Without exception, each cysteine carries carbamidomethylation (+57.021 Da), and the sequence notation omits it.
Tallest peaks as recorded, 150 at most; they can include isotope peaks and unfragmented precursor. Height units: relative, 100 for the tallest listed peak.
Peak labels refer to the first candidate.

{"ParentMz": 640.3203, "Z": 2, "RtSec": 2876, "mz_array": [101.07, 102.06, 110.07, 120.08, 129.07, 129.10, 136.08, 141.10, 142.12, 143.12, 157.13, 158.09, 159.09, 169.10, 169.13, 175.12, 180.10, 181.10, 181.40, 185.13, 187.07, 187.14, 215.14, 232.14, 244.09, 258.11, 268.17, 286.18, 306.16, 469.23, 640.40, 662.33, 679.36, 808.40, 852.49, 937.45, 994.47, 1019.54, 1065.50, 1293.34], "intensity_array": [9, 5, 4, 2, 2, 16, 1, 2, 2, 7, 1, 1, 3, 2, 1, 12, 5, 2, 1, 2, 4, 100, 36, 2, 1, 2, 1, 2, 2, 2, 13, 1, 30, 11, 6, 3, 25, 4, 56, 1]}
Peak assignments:
m/z 175.12: y1
m/z 306.16: y2
m/z 469.23: y3
m/z 679.36: y5
m/z 808.40: y6
m/z 937.45: y7
m/z 994.47: y8
m/z 1065.50: y9
m/z 215.14: b2
m/z 286.18: b3
m/z 158.09: y1-NH3
m/z 662.33: y5-NH3
m/z 268.17: b3-H2O
m/z 187.14: a2
m/z 101.07: int(AG-CO)
m/z 129.07: int(AG)
m/z 157.13: int(LA-CO)
m/z 185.13: int(LA)
m/z 187.07: int(GE)
m/z 258.11: int(AGE)
m/z 102.06: Imm-E
m/z 136.08: Imm-Y
Top hit: TLAGEEPLYMR [0.99]
Chemical formula: C56H90N14O18S
Theoretical neutral mass: 1278.6278 Da
Precursor error: -1.4 ppm
Share of listed intensity explained: 81%
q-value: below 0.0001
Source protein: tRNA (Adenosine(37)-N6)-threonylcarbamoyltransferase complex dimerization subunit type 1 TsaB (tsaB, A0AAJ6APT5)
Residues the ladder does not order: T1-L2, P7-L8

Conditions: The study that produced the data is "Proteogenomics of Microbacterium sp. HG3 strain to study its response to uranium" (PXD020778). The material is from Microbacterium sp. Experimental condition: strain: HG3. Proteins were proteolysed with trypsin. Mass spectrometer: Q Exactive HF.